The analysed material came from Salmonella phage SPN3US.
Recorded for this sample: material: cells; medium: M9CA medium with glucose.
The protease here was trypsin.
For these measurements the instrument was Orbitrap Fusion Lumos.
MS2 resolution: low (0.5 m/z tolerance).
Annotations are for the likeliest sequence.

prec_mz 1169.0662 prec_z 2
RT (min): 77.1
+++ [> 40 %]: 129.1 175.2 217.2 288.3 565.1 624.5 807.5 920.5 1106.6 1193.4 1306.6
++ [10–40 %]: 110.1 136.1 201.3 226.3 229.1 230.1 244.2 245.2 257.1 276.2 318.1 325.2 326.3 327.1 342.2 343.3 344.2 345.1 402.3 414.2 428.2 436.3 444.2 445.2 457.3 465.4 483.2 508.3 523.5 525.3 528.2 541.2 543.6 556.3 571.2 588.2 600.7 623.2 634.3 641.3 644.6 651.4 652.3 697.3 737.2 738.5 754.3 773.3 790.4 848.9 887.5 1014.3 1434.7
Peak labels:
| m/z | ion |
|---|---|
| 175.2 | y1 |
| 217.2 | a2 |
| 245.2 | b2 |
| 276.2 | y2 |
| 342.2 | b3-NH3 |
| 436.3 | y3 |
| 445.2 | a4 |
| 565.1 | y4 |
| 571.2 | b5-NH3 |
| 588.2 | b5 |
| 773.3 | b7-NH3 |
| 790.4 | b7 |
| 807.5 | y6 |
| 920.5 | y7 |
| 1106.6 | y9 |
| 1193.4 | y10 |
| 1306.6 | y11 |
| 1434.7 | y12 |
Interpretation: MINNDTTLQLSSVLNQEC[Carbamidomethyl]TR
Confidence: 0.99
Lower-ranked matches: none
PTMs: carbamidomethylation on C18
Monoisotopic mass: 2336.1100 Da
Bonds covered: 13 of 19
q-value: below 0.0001
Neutral mass: 2336.118 Da